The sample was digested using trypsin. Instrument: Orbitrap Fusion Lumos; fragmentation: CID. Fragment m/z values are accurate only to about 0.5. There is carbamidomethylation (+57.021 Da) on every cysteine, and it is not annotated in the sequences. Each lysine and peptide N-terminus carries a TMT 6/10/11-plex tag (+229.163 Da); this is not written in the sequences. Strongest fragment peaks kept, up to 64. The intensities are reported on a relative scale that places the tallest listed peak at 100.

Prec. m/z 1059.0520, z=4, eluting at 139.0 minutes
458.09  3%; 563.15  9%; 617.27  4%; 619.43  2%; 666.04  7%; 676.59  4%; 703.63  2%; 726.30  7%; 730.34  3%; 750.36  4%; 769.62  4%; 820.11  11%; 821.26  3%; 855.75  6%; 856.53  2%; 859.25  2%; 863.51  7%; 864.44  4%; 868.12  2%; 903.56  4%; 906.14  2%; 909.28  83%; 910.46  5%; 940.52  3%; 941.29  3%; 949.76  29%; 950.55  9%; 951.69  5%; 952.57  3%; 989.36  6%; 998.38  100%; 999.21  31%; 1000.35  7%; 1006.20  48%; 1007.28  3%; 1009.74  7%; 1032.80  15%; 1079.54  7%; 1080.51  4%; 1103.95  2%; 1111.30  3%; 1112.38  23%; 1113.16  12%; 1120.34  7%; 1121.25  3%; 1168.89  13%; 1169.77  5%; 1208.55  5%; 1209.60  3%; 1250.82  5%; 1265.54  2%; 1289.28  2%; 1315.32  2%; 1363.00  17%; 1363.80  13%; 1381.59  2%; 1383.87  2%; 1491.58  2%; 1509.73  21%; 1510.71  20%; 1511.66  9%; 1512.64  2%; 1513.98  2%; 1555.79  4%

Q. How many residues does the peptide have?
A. Peptide length = 34 residues.

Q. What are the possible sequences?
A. VEYELSEEGDEPQYLDLPSTATSVNIPDLLPGRK
Confidence: almost certain, 99%
Other candidates: none

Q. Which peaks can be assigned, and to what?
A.
* 998.38 = y17^2+
* 909.28 = y23^3+
* 1006.20 = b15^2+
* 949.76 = y16^2+ or b14^2+
* 1112.38 = y19^2+
* 1509.73 = b11
* 1510.71 = b11 isotope
* 1363.00 = y23^2+
* 1168.89 = y20^2+ or b18^2+
* 820.11 = y13^2+
* 563.15 = y8^2+
* 1009.74 = y7-18
* 1079.54 = b7
* 1120.34 = b17^2+
* 863.51 = b5
* 855.75 = y14^2+
* 1208.55 = b8
* 769.62 = y12^2+
* 864.44 = b5 isotope
* 676.59 = y10^2+
* 750.36 = b4
* 1080.51 = b7 isotope
* 1209.60 = b8 isotope
* 906.14 = y15^2+
* 1289.28 = b21-18^2+

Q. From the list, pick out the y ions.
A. y8, y10, y12, y13, y14, y15, y17, y19 and y23.

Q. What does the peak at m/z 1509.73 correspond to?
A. m/z 1509.73 corresponds to b11, i.e. the first 11 residues (VEYELSEEGDE), charge 1+.